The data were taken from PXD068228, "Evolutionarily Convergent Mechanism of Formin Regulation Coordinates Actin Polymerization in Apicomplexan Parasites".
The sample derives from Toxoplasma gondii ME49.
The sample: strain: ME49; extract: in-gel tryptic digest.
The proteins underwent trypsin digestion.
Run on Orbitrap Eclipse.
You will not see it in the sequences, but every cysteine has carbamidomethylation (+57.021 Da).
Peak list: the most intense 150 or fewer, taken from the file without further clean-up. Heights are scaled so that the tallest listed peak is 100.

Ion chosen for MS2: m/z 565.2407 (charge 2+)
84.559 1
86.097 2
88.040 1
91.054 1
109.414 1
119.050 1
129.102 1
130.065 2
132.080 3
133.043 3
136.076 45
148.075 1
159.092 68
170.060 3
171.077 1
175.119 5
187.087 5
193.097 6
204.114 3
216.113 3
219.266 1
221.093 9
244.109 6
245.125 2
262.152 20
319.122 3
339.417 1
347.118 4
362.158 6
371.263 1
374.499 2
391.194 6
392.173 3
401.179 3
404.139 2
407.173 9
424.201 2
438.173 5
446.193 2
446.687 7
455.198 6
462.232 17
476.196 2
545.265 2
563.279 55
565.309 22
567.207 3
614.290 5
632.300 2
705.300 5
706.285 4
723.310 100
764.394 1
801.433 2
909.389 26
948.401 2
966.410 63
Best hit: YGWCTAESR
ID confidence: very high
Next best: none
Modified residues: only the fixed ones
Molecular formula: C48H68N14O16S
Calculated monoisotopic mass: 1128.4658 Da
Share of listed intensity explained: 86%
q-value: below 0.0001
Species: Toxoplasma gondii
Precursor neutral mass: 1128.467 Da
Residues whose order the peaks leave open: none
Peaks accounted for:
- 175.119: y1
- 262.152: y2
- 391.194: y3
- 462.232: y4
- 563.279: y5
- 723.310: y6
- 362.158: y6²⁺
- 909.389: y7
- 455.198: y7²⁺
- 966.410: y8
- 221.093: b2
- 407.173: b3
- 567.207: b4
- 245.125: y2-NH3
- 545.265: y5-H2O
- 705.300: y6-H2O
- 706.285: y6-NH3
- 446.193: y7-H2O²⁺
- 446.687: y7-NH3²⁺
- 948.401: y8-H2O
- 193.097: a2
- 216.113: int GW-CO
- 244.109: int GW
- 319.122: int WC-CO
- 347.118: int WC
- 404.139: int GWC
- 133.043: imm(C(cam))
- 136.076: imm(Y)
- 159.092: imm(W)